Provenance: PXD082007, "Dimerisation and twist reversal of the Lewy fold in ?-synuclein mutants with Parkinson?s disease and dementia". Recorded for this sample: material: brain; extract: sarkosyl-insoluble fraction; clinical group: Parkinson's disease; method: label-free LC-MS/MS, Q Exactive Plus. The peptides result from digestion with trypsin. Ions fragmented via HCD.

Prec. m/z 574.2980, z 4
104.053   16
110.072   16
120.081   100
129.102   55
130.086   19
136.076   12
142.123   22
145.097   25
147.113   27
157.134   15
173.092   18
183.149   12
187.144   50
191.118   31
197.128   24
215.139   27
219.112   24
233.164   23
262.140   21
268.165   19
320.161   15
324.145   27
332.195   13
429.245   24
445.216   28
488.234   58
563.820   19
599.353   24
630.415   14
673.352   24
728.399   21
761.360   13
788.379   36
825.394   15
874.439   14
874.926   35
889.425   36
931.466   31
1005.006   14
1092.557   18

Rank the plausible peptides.
1. ITAFIVERDFGGVTN[Deamidated]GKPEDK (prob. 0.99)

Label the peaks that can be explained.
120.08 immonium F
488.23 y4
129.10 y1-H2O
187.14 a2
889.43 y8
788.38 y7
874.93 y16²⁺
191.12 internal-AF-CO
931.47 y17²⁺
445.22 y8²⁺
147.11 y1
215.14 b2
145.10 internal-TA-CO
197.13 b2-H2O
673.35 y6
219.11 internal-AF
262.14 y2
130.09 y1-NH3
268.17 b3-H2O
173.09 internal-TA
320.16 internal-TAF
825.39 y15²⁺
1005.01 y18²⁺
332.20 internal-AFI

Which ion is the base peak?
The signal at m/z 120.081 corresponds to immonium F, namely the immonium ion of phenylalanine.

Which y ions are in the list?
y1, y2, y4, y6, y7, y8, y15, y16, y17 and y18.

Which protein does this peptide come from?
Complex I assembly factor ACAD9, mitochondrial (ACAD9, Q9H845), residues 242 to 262.